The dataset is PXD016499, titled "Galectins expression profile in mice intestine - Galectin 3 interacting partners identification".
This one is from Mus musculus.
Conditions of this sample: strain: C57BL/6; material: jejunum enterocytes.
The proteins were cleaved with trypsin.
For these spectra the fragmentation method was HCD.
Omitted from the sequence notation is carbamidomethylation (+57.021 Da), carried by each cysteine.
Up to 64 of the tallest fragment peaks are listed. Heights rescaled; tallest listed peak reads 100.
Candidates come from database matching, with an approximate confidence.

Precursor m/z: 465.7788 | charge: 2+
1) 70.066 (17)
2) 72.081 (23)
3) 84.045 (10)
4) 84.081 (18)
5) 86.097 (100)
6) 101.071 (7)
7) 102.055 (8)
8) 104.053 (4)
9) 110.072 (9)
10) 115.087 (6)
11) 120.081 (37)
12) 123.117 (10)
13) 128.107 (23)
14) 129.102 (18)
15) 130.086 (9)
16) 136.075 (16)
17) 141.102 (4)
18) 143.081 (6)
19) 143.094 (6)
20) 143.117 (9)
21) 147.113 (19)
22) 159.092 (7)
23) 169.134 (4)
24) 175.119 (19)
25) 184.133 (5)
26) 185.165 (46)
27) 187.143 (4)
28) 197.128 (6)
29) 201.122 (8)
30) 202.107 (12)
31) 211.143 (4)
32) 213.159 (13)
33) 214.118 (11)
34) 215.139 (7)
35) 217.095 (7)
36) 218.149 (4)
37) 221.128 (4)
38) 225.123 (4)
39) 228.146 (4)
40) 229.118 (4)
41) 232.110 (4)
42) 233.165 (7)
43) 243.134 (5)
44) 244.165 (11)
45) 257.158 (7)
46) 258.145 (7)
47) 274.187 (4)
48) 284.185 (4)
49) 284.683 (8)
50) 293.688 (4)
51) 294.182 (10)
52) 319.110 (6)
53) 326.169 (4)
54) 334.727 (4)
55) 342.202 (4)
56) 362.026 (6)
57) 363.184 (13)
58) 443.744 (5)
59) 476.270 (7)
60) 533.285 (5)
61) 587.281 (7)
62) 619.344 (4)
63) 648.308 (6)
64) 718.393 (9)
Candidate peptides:
1) LVEIISEK [65%]
2) LVELISEK [30%]
The sequence fits with Ile and with Leu.
Neutral mass: 929.543 Da
Interpreted peaks under the best match: y1 +K at 147.113, y3 +SE at 363.184, y4 +I at 476.270, y6 +EI at 718.393, b2 +LV at 213.159, b3 +E at 342.202, y1-H2O at 129.102, y1-NH3 at 130.086, y2-H2O at 258.145, a2 at 185.165, immonium V at 72.081, immonium E-H2O at 84.045, immonium K-NH3 at 84.081, immonium L/I at 86.097, immonium E at 102.055